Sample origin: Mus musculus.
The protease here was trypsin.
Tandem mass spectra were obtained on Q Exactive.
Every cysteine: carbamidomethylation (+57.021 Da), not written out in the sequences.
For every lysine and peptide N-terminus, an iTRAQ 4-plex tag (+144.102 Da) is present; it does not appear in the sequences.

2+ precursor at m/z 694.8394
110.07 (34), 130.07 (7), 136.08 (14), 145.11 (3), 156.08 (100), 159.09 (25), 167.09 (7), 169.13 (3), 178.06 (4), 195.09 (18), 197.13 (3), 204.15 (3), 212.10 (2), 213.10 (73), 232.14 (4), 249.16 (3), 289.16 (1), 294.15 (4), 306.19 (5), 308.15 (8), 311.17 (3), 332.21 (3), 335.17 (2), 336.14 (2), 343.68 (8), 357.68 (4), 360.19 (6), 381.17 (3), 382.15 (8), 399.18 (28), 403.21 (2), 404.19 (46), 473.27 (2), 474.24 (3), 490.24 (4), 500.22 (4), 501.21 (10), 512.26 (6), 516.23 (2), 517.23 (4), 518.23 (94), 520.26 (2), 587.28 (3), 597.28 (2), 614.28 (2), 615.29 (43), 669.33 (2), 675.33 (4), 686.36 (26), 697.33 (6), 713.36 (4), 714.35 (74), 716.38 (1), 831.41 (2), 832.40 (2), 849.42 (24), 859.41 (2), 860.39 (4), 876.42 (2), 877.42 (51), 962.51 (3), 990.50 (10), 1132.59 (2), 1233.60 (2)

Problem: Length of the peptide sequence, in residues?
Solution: Number of residues: 11.

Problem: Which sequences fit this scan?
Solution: SGDNPVYIWGH
Posterior probability: 99%

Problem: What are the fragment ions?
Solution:
110.07,immonium H
136.08,immonium Y
145.11,tag ion
156.08,y1
159.09,immonium W
169.13,int. PV-CO
195.09,y2-H2O
197.13,int. PV
204.15,a1
212.10,int. NP
213.10,y2
232.14,b1
289.16,b2
311.17,int. NPV
360.19,int. PVY
381.17,y3-H2O
399.18,y3
404.19,b3
473.27,int. PVYI
474.24,int. NPVY
490.24,a4
500.22,b4-H2O
501.21,b4-NH3
512.26,y4
518.23,b4
520.26,int. YIWG
597.28,b5-H2O
615.29,b5
675.33,y5
686.36,a6
697.33,b6-NH3
714.35,b6
716.38,int. PVYIWG
849.42,a7
859.41,b7-H2O
860.39,b7-NH3
877.42,b7
962.51,a8
990.50,b8
1233.60,b10

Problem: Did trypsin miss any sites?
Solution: No missed sites.

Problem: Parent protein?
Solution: Lysophosphatidylserine lipase ABHD12 (Abhd12, Q99LR1), residues 235 to 245.

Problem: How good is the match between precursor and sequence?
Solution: m/z calculated: 694.8394. Resulting error: 0.0 ppm.